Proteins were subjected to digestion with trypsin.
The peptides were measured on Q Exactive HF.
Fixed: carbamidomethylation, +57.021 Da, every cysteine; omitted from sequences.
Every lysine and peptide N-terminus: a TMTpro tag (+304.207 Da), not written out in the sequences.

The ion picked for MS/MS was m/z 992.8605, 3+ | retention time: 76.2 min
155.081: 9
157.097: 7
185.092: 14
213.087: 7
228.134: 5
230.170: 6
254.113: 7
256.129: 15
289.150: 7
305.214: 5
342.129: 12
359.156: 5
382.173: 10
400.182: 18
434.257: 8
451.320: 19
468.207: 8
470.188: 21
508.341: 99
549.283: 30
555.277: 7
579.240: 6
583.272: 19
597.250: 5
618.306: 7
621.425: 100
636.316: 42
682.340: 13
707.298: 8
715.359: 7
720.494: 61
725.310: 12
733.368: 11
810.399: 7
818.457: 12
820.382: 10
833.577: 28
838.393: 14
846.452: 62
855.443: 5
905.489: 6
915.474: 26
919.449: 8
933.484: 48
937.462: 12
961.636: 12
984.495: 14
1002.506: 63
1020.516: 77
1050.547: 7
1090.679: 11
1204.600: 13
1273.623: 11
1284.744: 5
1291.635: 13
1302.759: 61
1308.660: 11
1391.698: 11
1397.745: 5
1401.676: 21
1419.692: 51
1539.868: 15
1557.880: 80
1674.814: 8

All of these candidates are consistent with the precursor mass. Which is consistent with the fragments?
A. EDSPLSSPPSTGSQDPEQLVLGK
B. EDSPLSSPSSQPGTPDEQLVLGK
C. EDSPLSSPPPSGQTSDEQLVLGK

Result: B, EDSPLSSPSSQPGTPDEQLVLGK.

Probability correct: 0.99
Peak identities: 621.43 y(3); 508.34 y(2); 1557.88 y(12); 1020.52 b(7); 1002.51 b(7)-H2O; 846.45 b(5); 1302.76 y(9); 720.49 y(4); 1419.69 b(11); 933.48 b(6); 636.32 b(3); 549.28 b(2); 833.58 y(5); 915.47 b(6)-H2O; 470.19 PDEQ internal; 1401.68 b(11)-H2O; 451.32 y(1); 583.27 PDEQL internal; 400.18 PSSQ internal; 1539.87 y(12)-H2O; 256.13 PGT internal; 185.09 SP internal; 682.34 PDEQLV internal; 1291.64 b(10); 1204.60 b(9); 342.13 PDE internal; 961.64 y(6); 818.46 a(5); 1273.62 b(10)-H2O; 1391.70 a(11); 733.37 b(4); 1090.68 y(7); 155.08 PG internal; 434.26 b(1); 1674.81 b(14); 468.21 PGTPD internal; 213.09 PD internal; 157.10 SP-CO internal; 715.36 b(4)-H2O; 618.31 b(3)-H2O; 905.49 a(6); 597.25 PGTPDE internal; 359.16 SSPS internal; 1284.74 y(9)-H2O; 305.21 cleaved tag